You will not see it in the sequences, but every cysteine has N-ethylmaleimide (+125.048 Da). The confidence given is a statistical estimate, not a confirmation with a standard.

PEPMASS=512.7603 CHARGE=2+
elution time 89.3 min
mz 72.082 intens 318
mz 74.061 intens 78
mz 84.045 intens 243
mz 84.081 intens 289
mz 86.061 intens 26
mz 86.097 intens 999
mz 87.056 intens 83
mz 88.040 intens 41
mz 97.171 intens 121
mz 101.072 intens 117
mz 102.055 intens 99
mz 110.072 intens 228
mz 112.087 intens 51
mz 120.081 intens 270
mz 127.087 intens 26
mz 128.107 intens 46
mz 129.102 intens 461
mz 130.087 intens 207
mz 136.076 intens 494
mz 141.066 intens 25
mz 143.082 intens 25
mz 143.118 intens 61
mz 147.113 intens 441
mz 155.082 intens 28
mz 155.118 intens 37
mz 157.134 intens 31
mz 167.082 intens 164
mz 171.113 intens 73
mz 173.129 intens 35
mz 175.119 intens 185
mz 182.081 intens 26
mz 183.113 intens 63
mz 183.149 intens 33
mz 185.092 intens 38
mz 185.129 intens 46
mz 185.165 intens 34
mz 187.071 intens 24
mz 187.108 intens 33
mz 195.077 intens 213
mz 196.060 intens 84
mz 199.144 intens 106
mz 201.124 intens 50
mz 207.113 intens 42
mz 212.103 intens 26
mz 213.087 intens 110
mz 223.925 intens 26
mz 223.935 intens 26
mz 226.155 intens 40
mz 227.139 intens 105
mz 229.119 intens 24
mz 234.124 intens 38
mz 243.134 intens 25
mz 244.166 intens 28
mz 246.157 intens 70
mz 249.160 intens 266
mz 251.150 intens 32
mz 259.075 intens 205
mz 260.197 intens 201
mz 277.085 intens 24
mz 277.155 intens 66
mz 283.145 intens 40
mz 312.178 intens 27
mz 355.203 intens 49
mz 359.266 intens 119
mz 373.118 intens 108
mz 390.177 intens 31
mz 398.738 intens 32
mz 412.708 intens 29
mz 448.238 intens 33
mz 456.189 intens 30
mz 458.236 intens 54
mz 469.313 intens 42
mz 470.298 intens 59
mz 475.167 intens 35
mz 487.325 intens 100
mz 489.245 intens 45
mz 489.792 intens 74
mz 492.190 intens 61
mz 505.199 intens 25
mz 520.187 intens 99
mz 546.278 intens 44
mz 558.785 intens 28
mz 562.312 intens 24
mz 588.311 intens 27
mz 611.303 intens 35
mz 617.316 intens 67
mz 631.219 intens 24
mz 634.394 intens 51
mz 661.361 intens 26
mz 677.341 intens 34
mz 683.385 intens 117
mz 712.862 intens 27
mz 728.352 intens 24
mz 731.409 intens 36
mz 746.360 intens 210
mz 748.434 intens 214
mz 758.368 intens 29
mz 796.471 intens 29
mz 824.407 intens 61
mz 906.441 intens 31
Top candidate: EM[+15.9949]NFQVLK
Conf.: 99%
Next best: none
Mods: oxidation on M2 | Precursor mass error: +0.1 ppm | Matched intensity: 52% | Observed mass: 1023.506 Da
Identified fragments: 72.082 -> V immonium, 84.045 -> E-H2O immonium, 84.081 -> K-NH3 immonium, 86.097 -> L/I immonium, 87.056 -> N immonium, 101.072 -> Q immonium, 102.055 -> a1, 120.081 -> F immonium, 129.102 -> y1-H2O, 130.087 -> y1-NH3, 147.113 -> y1, 213.087 -> b2-CH4SO, 244.166 -> y4++, 259.075 -> b2-H2O, 260.197 -> y2, 277.085 -> b2, 359.266 -> y3, 373.118 -> b3-H2O, 390.177 -> int(NFQ), 448.238 -> y7++, 469.313 -> y4-H2O, 470.298 -> y4-NH3, 487.325 -> y4, 489.245 -> int(NFQV), 520.187 -> b4-H2O, 634.394 -> y5, 731.409 -> y6-NH3, 748.434 -> y6

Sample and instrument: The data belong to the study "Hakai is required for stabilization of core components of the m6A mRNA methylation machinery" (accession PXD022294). Sample organism: Drosophila melanogaster. The digestion used trypsin. Which instrument and fragmentation? Q Exactive Plus and HCD.